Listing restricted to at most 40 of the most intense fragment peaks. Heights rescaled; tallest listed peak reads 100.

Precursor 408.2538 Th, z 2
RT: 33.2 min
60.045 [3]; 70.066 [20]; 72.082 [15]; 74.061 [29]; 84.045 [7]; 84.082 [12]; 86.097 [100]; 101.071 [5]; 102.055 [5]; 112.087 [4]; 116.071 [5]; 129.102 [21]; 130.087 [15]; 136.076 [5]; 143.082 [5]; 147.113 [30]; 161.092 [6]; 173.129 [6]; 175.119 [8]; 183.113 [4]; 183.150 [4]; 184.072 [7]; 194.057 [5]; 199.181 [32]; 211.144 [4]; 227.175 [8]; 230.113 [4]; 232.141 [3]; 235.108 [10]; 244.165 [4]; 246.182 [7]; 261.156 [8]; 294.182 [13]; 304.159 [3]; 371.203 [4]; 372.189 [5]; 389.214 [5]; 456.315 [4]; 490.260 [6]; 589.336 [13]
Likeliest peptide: IIVTQNK
Est. probability: 99%
Modifications: none
Calculated mass: 814.4913 Da
Share of listed intensity explained: 70%
Bonds covered: 5 of 6
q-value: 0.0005
Annotation: 86.097 imm. L/I; 199.181 a2; 147.113 y1; 74.061 imm. T; 129.102 y1-H2O; 130.087 y1-NH3; 72.082 imm. V; 589.336 y5; 84.082 imm. K-NH3; 261.156 y2; 227.175 b2; 84.045 imm. Q-NH3; 490.260 y4; 101.071 imm. Q; 389.214 y3; 372.189 y3-NH3; 371.203 y3-H2O; 230.113 internal TQ

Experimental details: The sample material stems from Mycolicibacterium smegmatis MC2 155. Experimental condition: strain: MC2155; treatment: anti-FLAG co-immunoprecipitation. Digestion protease: trypsin. Spectra from Q Exactive.